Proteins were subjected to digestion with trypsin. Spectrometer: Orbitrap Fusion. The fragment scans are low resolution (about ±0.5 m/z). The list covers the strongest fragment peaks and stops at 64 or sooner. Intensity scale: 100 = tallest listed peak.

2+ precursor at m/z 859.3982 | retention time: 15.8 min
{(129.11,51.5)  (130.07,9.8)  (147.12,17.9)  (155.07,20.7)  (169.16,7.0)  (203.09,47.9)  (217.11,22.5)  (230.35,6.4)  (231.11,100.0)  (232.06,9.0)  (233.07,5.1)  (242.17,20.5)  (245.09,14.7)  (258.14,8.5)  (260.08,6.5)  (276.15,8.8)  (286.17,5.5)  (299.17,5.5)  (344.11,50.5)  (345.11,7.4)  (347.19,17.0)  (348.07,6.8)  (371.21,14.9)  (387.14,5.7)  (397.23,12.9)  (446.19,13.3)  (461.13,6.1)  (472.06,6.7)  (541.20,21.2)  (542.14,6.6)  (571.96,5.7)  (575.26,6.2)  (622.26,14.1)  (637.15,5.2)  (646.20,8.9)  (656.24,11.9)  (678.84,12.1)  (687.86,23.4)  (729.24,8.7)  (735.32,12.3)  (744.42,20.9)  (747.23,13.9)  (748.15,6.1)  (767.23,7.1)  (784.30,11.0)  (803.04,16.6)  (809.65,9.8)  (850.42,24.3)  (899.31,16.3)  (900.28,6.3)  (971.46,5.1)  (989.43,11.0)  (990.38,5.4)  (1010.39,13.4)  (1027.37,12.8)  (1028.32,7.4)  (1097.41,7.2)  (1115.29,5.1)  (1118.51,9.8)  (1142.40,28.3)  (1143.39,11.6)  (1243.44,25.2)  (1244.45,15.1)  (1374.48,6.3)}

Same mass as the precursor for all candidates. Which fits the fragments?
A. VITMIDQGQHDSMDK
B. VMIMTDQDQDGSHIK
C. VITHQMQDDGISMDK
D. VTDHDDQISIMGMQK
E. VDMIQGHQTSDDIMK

Which one? B, VMIMTDQDQDGSHIK. Number of matched b and y ions: 4 for A, 18 for B, 3 for C, 3 for D and 4 for E.

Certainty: high, 99%
Identified fragments: 129.11 -> y1-H2O, 147.12 -> y1, 203.09 -> a2, 231.11 -> b2, 242.17 -> y2-H2O, 260.08 -> y2, 344.11 -> b3, 397.23 -> y3, 541.20 -> y5, 542.14 -> y5 13C, 571.96 -> y10++, 622.26 -> y11++, 656.24 -> y6, 678.84 -> y12-H2O++, 687.86 -> y12++, 735.32 -> y13-H2O++, 744.42 -> y13++, 767.23 -> y7-NH3, 784.30 -> y7, 850.42 -> precursor-H2O++, 899.31 -> y8, 900.28 -> y8 13C, 1010.39 -> y9-NH3, 1027.37 -> y9, 1028.32 -> y9 13C, 1142.40 -> y10, 1143.39 -> y10 13C, 1243.44 -> y11, 1244.45 -> y11 13C, 1374.48 -> y12